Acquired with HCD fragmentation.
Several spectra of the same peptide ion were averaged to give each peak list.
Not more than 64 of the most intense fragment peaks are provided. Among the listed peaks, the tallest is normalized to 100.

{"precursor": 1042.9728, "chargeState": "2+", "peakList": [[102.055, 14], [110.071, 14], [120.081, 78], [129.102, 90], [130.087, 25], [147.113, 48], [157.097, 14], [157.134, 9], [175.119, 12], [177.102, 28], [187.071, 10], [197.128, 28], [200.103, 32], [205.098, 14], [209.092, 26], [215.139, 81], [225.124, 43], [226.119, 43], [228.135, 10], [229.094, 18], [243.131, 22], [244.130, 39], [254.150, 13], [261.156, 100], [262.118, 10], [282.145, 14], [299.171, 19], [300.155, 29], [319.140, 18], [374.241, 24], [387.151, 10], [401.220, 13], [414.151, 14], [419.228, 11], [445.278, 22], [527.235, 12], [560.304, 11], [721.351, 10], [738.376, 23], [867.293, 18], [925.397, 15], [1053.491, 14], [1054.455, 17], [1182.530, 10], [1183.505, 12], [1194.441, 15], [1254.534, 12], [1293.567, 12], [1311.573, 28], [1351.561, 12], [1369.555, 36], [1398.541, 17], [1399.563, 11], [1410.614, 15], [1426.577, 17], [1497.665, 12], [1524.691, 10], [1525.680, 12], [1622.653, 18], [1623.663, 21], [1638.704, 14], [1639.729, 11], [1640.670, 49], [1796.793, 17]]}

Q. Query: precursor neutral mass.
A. Applying (m/z − 1.00728) × 2 yields 2083.931 Da.

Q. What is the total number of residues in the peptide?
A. Residue count: 19.

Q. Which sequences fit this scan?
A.
1. ELGFNNVEEAEDGVDALNK, carrying a sodium ion in place of a proton (+21.982 Da) at an undetermined site	99%

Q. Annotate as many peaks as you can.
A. y1 147.113, y2 261.156, y3 374.241, y4 445.278, y5 560.304, y12 1311.573, y13 1410.614, y14 1524.691, y15 1638.704, b2 243.131, b3 300.155, b8 925.397, b9 1054.455, b11 1254.534, b12 1369.555, b13 1426.577, b15 1640.670, y1-H2O 129.102, y1-NH3 130.087, y2-NH3 244.130, y12-H2O 1293.567, b2-H2O 225.124, b3-H2O 282.145, b12-H2O 1351.561, b15-H2O 1622.653, b15-NH3 1623.663, a1 102.055, a2 215.139, internal GV 157.097, internal GF-CO 177.102, internal DA 187.071, internal GF 205.098, internal LN 228.135, internal NN 229.094, internal FN 262.118, internal ALN 299.171, internal GFN 319.140, internal DGVD 387.151, immonium F 120.081, y14 isotope 1525.680, y15 isotope 1639.729

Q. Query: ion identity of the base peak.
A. You are looking at y2 at m/z 261.156, which corresponds to the last 2 residues (NK), charge 1+.

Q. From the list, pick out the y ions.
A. y1, y2, y3, y4, y5, y12, y13, y14 and y15.

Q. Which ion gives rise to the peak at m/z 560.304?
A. That peak, m/z 560.304, is y5: the last 5 residues (DALNK), charge 1+.

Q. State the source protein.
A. Chemotaxis protein CheY (cheY, P0AE67), residues 27 to 45.